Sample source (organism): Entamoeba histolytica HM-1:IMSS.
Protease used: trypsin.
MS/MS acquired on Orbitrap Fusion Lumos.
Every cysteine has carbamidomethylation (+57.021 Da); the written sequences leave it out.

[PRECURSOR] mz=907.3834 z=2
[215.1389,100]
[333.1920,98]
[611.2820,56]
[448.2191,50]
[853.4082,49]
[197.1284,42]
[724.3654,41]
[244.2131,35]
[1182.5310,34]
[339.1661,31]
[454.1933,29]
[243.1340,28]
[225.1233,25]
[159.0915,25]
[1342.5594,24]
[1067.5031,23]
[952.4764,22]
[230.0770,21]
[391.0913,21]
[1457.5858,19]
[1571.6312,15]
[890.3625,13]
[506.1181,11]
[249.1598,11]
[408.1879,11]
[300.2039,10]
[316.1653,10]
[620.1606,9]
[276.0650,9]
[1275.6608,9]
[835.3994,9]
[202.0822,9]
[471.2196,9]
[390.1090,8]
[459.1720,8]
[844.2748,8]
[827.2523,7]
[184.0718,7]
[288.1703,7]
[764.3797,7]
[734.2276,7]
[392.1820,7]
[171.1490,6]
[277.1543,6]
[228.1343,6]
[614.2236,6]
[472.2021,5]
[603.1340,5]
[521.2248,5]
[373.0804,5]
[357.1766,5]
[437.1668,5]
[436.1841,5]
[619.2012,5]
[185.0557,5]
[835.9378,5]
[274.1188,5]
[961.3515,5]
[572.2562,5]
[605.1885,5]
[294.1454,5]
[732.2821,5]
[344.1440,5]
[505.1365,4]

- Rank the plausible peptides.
  - ELNDCDDVELYDWK (secure)

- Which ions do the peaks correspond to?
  {"y2": 333.1920, "y3": 448.2191, "y4": 611.2820, "y5": 724.3654, "y6": 853.4082, "y7": 952.4764, "y8": 1067.5031, "y9": 1182.5310, "y10": 1342.5594, "y11": 1457.5858, "y12": 1571.6312, "b2": 243.1340, "b3": 357.1766, "b4": 472.2021, "b8": 961.3515, "y2-NH3": 316.1653, "y6-H2O": 835.3994, "b2-H2O": 225.1233, "b3-H2O": 339.1661, "b4-H2O": 454.1933, "b5-H2O": 614.2236, "b7-H2O": 844.2748, "a2": 215.1389, "internal-ND-CO": 202.0822, "internal-LN": 228.1343, "internal-ND": 230.0770, "internal-LY-CO": 249.1598, "internal-DC": 276.0650, "internal-LY": 277.1543, "internal-DVE": 344.1440, "internal-NDC": 390.1090, "internal-DCD": 391.0913, "internal-LYD": 392.1820, "internal-DDVE": 459.1720, "internal-NDCD": 505.1365, "internal-DCDD": 506.1181, "internal-ELYD": 521.2248, "immonium W": 159.0915}